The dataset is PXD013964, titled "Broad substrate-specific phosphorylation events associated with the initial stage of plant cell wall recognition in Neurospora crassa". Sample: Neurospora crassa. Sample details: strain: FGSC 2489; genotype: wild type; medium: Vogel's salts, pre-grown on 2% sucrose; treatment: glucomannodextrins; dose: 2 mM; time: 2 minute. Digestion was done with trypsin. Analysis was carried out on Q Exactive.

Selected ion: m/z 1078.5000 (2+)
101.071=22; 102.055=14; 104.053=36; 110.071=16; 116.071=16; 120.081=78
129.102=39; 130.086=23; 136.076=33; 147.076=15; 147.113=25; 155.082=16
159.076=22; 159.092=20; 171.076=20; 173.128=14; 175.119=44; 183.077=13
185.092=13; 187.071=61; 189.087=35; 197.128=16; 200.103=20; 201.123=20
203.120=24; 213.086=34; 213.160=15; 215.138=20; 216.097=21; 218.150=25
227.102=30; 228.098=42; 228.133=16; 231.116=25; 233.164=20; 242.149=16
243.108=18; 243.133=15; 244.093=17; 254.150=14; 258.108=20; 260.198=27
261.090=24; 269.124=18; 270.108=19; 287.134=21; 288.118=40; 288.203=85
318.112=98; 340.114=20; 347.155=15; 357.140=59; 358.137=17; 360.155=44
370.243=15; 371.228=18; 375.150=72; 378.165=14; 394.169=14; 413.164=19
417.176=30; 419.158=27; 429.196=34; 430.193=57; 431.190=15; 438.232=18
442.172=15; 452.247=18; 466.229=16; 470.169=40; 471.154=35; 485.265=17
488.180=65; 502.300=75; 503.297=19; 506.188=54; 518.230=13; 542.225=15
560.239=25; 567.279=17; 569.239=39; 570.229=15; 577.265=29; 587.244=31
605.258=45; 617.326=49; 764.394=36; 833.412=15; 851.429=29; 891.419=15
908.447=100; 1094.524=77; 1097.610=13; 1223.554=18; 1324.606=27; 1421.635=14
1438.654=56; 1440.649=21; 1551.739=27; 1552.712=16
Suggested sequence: STGEMVINTEWGSFDNQLK
Reliability: 0.99
Also possible: none close
Calculated mass: 2154.9892 Da
Precursor error: -1.7 ppm
Matched intensity: 64%
Backbone bonds with an ion: 15 of 18
Taxon: Neurospora crassa
Residues whose order the peaks leave open: S1-T2, G3-E4, N16-Q17
Annotation: y(1) = 147.113, y(2) = 260.198, y(4) = 502.300, y(5) = 617.326, y(6) = 764.394, y(7) = 851.429, y(8) = 908.447, y(9) = 1094.524, y(10) = 1223.554, y(11) = 1324.606, y(12) = 1438.654, y(13) = 1551.739, y(15)^2 = 891.419, b(2) = 189.087, b(4) = 375.150, b(5) = 506.188, b(6) = 605.258, y(1)-H2O = 129.102, y(1)-NH3 = 130.086, y(3)-H2O = 370.243, y(3)-NH3 = 371.228, y(4)-NH3 = 485.265, y(7)-H2O = 833.412, y(12)-NH3 = 1421.635, b(2)-H2O = 171.076, b(3)-H2O = 228.098, b(4)-H2O = 357.140, b(5)-H2O = 488.180, b(6)-H2O = 587.244, a(4) = 347.155, a(6) = 577.265, int(TG) = 159.076, int(GE) = 187.071, int(MV-CO) = 203.120, int(VI) = 213.160, int(NT) = 216.097, int(IN) = 228.133, int(MV) = 231.116, int(QL) = 242.149, int(NQ) = 243.108, int(EM) = 261.090, int(TGE-H2O) = 270.108, int(TGE) = 288.118, int(GEM) = 318.112, int(DNQ) = 358.137, int(EMV) = 360.155, int(TEW) = 417.176, int(TGEM) = 419.158, imm Q = 101.071, imm E = 102.055, imm M = 104.053, imm F = 120.081, imm W = 159.092